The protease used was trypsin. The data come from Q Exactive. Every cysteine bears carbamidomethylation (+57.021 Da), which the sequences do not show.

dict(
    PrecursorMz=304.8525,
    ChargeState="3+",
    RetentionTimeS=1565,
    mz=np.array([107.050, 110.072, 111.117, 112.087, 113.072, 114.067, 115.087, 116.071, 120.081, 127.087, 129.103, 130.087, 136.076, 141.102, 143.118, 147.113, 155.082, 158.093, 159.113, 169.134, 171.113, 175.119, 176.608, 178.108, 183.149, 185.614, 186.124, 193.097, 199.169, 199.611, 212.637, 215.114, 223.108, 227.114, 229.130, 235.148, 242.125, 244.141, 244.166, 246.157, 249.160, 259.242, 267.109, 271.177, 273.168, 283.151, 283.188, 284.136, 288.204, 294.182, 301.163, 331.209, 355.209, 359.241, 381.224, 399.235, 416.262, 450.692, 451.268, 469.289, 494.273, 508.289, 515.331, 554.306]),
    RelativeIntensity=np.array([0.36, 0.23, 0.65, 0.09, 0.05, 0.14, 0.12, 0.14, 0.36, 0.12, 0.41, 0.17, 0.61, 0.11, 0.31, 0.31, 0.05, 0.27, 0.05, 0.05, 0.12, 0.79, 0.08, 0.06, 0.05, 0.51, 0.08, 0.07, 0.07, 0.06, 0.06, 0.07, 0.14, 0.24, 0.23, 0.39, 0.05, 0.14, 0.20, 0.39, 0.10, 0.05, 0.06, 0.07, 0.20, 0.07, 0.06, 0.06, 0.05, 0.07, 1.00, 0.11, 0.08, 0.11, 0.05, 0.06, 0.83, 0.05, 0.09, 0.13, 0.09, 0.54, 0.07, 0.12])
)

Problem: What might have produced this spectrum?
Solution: SRGPVGLAR
Confidence: almost certain

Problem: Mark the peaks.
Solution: {"301.163": "b3", "416.262": "y4", "175.119": "y1", "246.157": "y2", "158.093": "y1-NH3", "227.114": "b2-NH3", "229.130": "y2-NH3", "273.168": "a3", "244.141": "b2", "554.306": "b6", "359.241": "y3", "112.087": "R-NH3 immonium", "283.151": "b3-H2O", "515.331": "y5", "399.235": "y4-NH3", "284.136": "b3-NH3", "199.611": "b4(2+)"}

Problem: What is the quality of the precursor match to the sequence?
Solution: theoretical_mz=304.8506; error=+6.1 ppm.

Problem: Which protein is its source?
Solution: C4a anaphylatoxin (LOC100059239, A0A9L0R7H5), residues 748 to 756.